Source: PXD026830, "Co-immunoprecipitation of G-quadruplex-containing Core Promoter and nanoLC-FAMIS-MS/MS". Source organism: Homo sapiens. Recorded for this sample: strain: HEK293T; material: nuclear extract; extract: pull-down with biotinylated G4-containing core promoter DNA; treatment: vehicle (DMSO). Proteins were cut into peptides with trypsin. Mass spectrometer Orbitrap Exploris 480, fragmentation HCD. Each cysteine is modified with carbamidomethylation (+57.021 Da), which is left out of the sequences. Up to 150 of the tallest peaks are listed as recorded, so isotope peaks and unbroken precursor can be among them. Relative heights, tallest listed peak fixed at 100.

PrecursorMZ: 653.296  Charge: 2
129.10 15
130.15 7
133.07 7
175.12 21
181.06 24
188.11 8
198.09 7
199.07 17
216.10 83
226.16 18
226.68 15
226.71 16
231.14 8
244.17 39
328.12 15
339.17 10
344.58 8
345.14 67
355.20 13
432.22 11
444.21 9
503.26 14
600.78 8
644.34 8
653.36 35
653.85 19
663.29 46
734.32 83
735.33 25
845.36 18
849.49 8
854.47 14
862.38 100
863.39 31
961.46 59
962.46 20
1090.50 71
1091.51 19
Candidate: SQEVQACAQER
How sure: firm, 99%
Modified residues: only the fixed ones
Formula: C50H84N18O21S
Bonds covered: 8 of 10
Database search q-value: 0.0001
Observed mass: 1304.577 Da
Order not fixed by the main ion series: S1-Q2, Q9-E10
Peak labels: 862.38 -> y7 | 216.10 -> b2 | 734.32 -> y6 | 1090.50 -> y9 | 345.14 -> b3 | 961.46 -> y8 | 663.29 -> y5 | 863.39 -> y7 13C | 175.12 -> y1 | 962.46 -> y8 13C | 1091.51 -> y9 13C | 845.36 -> y7-NH3 | 199.07 -> b2-NH3 | 328.12 -> b3-NH3 | 503.26 -> y4 | 432.22 -> y3 | 444.21 -> b4 | 188.11 -> a2 | 600.78 -> y10-H2O 2+ | 198.09 -> b2-H2O